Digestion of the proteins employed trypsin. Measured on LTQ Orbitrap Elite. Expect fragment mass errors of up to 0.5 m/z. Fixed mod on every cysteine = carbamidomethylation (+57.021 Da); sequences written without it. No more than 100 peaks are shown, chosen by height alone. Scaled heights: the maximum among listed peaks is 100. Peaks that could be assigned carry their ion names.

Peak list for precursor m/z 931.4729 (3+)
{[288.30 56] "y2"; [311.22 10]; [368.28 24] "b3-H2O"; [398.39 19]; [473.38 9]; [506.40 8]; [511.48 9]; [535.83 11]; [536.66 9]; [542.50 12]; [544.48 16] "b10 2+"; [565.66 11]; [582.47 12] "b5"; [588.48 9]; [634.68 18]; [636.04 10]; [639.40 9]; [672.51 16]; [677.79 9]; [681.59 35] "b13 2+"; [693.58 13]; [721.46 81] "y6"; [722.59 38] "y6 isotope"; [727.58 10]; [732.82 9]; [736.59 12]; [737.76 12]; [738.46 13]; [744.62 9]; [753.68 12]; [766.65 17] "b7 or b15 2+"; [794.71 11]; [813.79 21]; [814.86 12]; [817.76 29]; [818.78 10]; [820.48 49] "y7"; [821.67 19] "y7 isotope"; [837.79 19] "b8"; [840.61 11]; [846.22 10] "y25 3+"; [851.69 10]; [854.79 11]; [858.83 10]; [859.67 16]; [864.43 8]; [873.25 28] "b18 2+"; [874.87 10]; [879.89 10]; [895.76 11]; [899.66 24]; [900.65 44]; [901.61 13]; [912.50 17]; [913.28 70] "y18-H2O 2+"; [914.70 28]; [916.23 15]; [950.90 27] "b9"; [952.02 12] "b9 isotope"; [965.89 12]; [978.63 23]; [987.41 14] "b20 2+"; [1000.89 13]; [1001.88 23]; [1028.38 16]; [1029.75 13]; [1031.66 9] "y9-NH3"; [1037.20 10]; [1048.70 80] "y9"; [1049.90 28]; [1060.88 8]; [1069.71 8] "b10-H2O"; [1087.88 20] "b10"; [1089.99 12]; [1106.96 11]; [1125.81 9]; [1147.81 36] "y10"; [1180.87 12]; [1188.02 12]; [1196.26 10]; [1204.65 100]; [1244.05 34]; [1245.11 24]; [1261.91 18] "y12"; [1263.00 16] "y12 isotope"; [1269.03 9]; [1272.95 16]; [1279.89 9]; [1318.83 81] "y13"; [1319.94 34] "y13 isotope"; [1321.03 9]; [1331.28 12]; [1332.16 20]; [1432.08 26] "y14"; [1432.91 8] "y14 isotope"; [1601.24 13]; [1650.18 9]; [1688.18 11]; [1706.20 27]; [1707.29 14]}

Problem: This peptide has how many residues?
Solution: Length: 27 residues.

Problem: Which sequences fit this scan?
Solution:
* CPKPVIAAIHGGCIGGGVDLVSACDIR (firm, 99%)

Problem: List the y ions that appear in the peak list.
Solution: y2, y6, y7, y9, y10, y12, y13, y14 and y25.

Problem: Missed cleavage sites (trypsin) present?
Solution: Zero missed sites.

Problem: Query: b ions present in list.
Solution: b5, b8, b9, b10, b13, b18 and b20.

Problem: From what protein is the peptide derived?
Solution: Delta(3,5)-Delta(2,4)-dienoyl-CoA isomerase, mitochondrial (Ech1, O35459), residues 158 to 184.